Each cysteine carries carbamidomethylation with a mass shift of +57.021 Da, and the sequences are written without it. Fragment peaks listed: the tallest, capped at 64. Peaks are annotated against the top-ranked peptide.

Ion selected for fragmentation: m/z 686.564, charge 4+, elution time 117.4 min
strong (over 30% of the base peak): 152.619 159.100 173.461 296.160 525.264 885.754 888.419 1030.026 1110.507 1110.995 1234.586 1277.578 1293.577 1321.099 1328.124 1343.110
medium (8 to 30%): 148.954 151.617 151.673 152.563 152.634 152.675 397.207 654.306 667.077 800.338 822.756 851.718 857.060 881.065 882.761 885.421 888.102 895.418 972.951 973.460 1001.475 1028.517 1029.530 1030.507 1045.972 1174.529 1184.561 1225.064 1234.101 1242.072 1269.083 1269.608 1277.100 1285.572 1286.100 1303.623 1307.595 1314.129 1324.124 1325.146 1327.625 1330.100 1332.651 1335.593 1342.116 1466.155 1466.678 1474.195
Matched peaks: z(1)+ = 159.100, c(23)++ = 1293.577, z(4)+ = 525.264, z(2)+ = 296.160, c(20)++ = 1110.507, c(22)++ = 1225.064, c(19)++ = 1045.972, z(5)+ = 654.306, z(16)++ isotope = 973.460, z(17)++ = 1001.475, c(8)+ = 800.338, z(22)+++ = 851.718, c(21)++ = 1174.529, z(22)++ = 1277.100, z(16)++ = 972.951, z(3)+ = 397.207
First choice: SSSTESFGLFSCVVNGEEREQTHR 90%
Mods: only the fixed ones
Cleavages seen: 8 of 23

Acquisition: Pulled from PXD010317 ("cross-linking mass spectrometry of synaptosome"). Sample organism: Mus musculus. Sample details: run type: fraction series; strain: C57BL/6; material: hippocampus; extract: synaptosome fraction; treatment: DSSO cross-linking; fraction: SCX fraction 17. Proteolysis was carried out with trypsin. Fragmentation was carried out by ETD, with LTQ Orbitrap Elite as the instrument.